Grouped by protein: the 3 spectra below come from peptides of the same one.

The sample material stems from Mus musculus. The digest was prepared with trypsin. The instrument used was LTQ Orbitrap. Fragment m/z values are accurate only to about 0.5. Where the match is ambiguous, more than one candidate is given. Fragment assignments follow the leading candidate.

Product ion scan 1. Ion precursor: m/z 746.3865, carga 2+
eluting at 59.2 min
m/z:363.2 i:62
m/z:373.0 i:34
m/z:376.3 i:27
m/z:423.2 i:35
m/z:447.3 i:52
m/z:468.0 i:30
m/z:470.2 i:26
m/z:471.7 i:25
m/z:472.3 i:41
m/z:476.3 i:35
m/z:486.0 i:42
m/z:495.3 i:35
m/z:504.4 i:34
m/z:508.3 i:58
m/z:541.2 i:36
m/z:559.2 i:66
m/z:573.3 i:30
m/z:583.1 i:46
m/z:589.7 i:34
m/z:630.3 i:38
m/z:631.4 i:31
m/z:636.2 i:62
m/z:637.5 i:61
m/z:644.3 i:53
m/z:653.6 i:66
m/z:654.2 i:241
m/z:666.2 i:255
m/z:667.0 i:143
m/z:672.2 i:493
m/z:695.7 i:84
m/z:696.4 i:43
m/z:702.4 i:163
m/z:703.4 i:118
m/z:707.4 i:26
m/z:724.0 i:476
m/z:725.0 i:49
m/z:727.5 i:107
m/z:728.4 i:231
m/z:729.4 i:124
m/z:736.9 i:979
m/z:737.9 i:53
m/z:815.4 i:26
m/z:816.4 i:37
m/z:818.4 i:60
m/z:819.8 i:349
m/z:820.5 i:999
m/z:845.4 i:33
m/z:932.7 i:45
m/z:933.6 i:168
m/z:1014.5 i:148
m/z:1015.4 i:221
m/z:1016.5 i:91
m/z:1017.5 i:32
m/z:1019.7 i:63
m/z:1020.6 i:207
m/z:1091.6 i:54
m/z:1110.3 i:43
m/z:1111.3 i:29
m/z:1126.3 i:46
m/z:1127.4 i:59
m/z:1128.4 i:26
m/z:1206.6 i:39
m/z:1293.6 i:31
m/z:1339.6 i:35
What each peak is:
mz,ion
495.3,y5
820.5,y8
933.6,y9
1020.6,y10
1091.6,y11
1206.6,y12
472.3,b5
559.2,b6
672.2,b7
1339.6,b14
541.2,b6-H2O
654.2,b7-H2O
736.9,precursor-H2O++
Best hit: ADVDASLPEVEGGVK[+6.0201]
Probability correct: 99%

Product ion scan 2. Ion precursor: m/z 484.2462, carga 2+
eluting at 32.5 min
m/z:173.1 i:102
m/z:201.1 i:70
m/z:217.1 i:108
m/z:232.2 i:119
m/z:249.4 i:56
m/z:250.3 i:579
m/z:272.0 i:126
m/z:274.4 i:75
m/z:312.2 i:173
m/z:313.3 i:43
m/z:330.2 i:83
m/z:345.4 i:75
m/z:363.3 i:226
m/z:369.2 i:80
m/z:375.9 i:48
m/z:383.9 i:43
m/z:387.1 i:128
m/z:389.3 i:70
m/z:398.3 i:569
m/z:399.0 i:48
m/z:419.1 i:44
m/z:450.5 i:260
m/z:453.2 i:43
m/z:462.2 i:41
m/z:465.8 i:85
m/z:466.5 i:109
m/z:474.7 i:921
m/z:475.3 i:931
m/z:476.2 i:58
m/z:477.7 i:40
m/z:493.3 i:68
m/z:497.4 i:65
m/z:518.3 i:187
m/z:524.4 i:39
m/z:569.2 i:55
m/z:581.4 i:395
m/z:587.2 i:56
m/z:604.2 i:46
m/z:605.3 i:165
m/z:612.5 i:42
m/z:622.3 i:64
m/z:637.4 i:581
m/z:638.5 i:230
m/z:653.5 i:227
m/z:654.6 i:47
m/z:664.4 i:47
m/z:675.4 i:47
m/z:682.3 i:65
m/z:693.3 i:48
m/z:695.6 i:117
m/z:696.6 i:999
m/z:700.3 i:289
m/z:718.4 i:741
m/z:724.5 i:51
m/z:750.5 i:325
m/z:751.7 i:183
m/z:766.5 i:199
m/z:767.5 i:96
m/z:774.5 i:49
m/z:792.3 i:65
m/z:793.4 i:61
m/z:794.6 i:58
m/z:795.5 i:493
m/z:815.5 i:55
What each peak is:
mz,ion
250.3,y2
363.3,y3
450.5,y4
581.4,y5
696.6,y6
795.5,y7
398.3,y7++
173.1,b2
272.0,b3
387.1,b4
518.3,b5
605.3,b6
718.4,b7
815.5,b8
232.2,y2-H2O
345.4,y3-H2O
369.2,b4-H2O
587.2,b6-H2O
700.3,b7-H2O
475.3,precursor-H2O++
Best hit: GDVDMSLPK[+6.0201]
Probability correct: 99%

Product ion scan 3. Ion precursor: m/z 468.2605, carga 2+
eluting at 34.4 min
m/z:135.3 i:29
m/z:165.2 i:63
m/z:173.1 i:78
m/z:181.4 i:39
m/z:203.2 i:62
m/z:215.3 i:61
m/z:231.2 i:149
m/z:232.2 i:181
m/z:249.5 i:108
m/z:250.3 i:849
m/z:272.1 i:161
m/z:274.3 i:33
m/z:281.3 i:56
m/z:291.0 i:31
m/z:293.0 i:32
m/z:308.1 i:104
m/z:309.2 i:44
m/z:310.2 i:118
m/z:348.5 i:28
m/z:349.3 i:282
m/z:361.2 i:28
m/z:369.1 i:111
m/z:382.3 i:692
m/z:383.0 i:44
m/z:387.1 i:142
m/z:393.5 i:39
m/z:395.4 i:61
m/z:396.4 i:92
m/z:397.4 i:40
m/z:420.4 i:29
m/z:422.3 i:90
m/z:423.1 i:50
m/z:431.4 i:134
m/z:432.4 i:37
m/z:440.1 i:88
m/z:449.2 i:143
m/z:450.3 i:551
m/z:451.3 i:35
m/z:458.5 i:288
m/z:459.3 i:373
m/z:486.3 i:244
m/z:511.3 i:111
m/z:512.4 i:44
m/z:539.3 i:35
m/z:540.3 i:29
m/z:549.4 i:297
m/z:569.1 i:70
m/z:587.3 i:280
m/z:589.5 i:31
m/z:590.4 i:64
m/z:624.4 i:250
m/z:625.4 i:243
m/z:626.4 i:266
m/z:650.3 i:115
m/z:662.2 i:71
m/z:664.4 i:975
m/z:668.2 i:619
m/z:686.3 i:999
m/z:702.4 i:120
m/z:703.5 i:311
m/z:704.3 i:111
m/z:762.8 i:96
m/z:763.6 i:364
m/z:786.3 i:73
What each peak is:
mz,ion
250.3,y2
349.3,y3
450.3,y4
549.4,y5
664.4,y6
763.6,y7
382.3,y7++
173.1,b2
272.1,b3
387.1,b4
486.3,b5
587.3,b6
686.3,b7
232.2,y2-H2O
369.1,b4-H2O
459.3,precursor-H2O++
451.3,y4 M+1
Best hit: GDVDVTVPK[+6.0201]
Probability correct: 99%

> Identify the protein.
AHNAK nucleoprotein (Ahnak, E9Q616).